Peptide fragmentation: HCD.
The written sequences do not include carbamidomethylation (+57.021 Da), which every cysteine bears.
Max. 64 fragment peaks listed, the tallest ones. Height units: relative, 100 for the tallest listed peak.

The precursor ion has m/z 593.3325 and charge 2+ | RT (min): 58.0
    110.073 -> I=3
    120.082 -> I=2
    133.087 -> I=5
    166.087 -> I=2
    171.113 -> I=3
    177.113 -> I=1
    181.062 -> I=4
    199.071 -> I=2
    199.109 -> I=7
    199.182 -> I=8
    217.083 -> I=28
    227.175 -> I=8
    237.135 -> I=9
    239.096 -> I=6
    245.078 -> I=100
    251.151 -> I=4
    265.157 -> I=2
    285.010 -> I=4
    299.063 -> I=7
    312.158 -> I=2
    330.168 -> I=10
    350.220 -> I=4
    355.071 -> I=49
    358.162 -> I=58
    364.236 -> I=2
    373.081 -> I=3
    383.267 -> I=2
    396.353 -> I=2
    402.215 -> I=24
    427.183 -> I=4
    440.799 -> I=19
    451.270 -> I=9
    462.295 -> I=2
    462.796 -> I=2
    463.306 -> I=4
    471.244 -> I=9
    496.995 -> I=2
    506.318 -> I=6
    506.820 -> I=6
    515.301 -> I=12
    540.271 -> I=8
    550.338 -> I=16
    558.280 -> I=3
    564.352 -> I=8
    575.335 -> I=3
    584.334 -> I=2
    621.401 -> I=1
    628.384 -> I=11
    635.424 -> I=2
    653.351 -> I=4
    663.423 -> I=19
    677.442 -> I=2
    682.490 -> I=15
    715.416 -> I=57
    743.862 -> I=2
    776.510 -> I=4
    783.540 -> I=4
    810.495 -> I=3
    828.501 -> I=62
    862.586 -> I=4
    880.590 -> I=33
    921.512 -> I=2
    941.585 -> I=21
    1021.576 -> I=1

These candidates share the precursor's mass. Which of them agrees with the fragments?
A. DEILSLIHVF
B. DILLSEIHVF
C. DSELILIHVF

DEILSLIHVF, choice A. b and y ions that find a matching peak: 13 for A, 5 for B and 7 for C.

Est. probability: 99%
Assignments: 166.087 = y1 | 265.157 = y2 | 402.215 = y3 | 515.301 = y4 | 628.384 = y5 | 715.416 = y6 | 828.501 = y7 | 941.585 = y8 | 245.078 = b2 | 358.162 = b3 | 471.244 = b4 | 558.280 = b5 | 921.512 = b8 | 810.495 = y7-H2O | 462.295 = y8-H2O++ | 540.271 = b5-H2O | 653.351 = b6-H2O | 217.083 = a2 | 330.168 = a3 | 199.182 = internal-IL-CO | 227.175 = internal-IL | 237.135 = internal-HV | 251.151 = internal-IH | 350.220 = internal-IHV | 364.236 = internal-LIH | 451.270 = internal-SLIH | 463.306 = internal-LIHV | 110.073 = imm. H | 120.082 = imm. F | 462.796 = y8-H2O++ iso1